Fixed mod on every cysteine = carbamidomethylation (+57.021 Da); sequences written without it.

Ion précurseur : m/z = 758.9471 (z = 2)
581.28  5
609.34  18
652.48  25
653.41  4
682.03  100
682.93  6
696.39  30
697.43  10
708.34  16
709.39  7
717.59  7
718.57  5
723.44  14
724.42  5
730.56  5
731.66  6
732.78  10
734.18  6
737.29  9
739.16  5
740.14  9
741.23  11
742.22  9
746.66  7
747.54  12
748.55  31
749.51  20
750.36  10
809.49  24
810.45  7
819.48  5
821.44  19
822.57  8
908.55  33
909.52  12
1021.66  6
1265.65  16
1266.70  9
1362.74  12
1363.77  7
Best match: GPPPFIVIPEVVPR, 0.99
Mods: none
Calculated monoisotopic mass: 1515.8813 Da
Intensity explained: 60%
Bond coverage: 7 of 13
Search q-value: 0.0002
Fragment annotation:
y6	696.39
y7	809.49
y8	908.55
y9	1021.66
y11	1265.65
y12	1362.74
y12²⁺	682.03
y13²⁺	730.56
b6	609.34
b7	708.34
b8	821.44
y6 iso1	697.43
b7 iso1	709.39
y7 iso1	810.45
b8 iso1	822.57
y8 iso1	909.52
y11 iso1	1266.70
y12 iso1	1363.77

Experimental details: The digesting enzyme was trypsin. Ion dissociation was performed by CID. MS2 resolution: low (0.5 m/z tolerance).